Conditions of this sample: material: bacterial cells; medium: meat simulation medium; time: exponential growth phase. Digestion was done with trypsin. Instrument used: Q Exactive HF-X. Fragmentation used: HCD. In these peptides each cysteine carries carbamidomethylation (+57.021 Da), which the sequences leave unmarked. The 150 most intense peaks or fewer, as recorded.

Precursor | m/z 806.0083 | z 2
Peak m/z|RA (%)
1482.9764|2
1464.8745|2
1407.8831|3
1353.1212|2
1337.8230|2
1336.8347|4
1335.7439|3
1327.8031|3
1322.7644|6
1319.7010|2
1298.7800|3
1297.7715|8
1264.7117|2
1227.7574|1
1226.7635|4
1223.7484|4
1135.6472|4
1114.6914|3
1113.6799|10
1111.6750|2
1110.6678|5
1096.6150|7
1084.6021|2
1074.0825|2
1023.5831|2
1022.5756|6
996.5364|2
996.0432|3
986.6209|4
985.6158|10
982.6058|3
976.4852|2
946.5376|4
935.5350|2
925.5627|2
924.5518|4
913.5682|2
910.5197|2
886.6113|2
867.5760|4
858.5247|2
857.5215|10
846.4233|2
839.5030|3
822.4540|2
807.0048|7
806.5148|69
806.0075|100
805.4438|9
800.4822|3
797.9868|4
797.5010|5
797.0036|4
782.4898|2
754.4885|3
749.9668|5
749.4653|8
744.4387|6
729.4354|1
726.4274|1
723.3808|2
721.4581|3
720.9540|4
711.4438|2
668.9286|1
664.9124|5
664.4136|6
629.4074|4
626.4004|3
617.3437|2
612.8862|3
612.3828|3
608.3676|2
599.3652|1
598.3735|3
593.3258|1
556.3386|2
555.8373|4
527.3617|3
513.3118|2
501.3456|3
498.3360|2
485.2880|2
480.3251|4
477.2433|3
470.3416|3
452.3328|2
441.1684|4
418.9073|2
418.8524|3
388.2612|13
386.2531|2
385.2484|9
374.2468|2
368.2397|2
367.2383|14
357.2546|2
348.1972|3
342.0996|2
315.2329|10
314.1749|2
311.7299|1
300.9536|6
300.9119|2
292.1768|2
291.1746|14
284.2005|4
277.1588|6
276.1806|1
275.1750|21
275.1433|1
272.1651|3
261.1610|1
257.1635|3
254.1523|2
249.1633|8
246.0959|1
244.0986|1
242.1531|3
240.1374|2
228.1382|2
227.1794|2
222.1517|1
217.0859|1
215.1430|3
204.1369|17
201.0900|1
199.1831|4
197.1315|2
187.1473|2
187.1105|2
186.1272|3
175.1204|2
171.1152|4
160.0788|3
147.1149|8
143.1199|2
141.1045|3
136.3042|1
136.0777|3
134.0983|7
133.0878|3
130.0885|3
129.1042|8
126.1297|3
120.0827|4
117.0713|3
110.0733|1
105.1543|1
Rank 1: IGLTIQKLDQILAGK
Confidence: very high
Other contenders: none
PTMs: none
Chemical formula: C73H131N19O21
Theoretical neutral mass: 1609.9767 Da
Observed mass: 1610.002 Da
Stretches of unproven order: none
Marked peaks: y1 = 147.11, y2 = 204.14, y3 = 275.18, y4 = 388.26, y5 = 501.35, y6 = 629.41, y7 = 744.44, y8 = 857.52, y9 = 985.62, y10 = 1113.68, y11 = 1226.76, y12 = 1327.80, y12^2 = 664.41, y13^2 = 720.95, y14^2 = 749.47, b2 = 171.12, b3 = 284.20, b4 = 385.25, b5 = 498.34, b6 = 626.40, b7 = 754.49, b8 = 867.58, b9 = 982.61, b10 = 1110.67, b10^2 = 555.84, b11 = 1223.75, b11^2 = 612.38, b12 = 1336.83, b12^2 = 668.93, b13 = 1407.88, y1-18 = 129.10, y1-17 = 130.09, y2-18 = 186.13, y2-17 = 187.11, y3-18 = 257.16, y7-18 = 726.43, y8-18 = 839.50, b4-18 = 367.24, b5-18 = 480.33, a2 = 143.12, a4 = 357.25, a5 = 470.34, prec-18^2 = 797.00, prec-17^2 = 797.50, prec^2 = 806.01, int LT-28 = 187.15, int LT-18 = 197.13, int IL-28 = 199.18, int LT = 215.14, int IL = 227.18, int IQ = 242.15, int DQ = 244.10, int GLT-18 = 254.15, int GLT = 272.17, y3+i = 276.18, b4-18+i = 368.24, b4+i = 386.25, b10^2+i = 556.34, b11^2+i = 612.89, y12^2+i = 664.91, y13^2+i = 721.46, y14^2+i = 749.97, prec^2+i = 806.51, y8+i = 858.52, y9+i = 986.62, b10+i = 1111.68, y10+i = 1114.69, y11+i = 1227.76
Likely also present: YLAEISLVDQSFVK, 2+, precursor 806.45. Ions: b2 = 277.16, b3 = 348.20, b4 = 477.24, y6 = 723.38, y8 = 935.54, y10 = 1135.65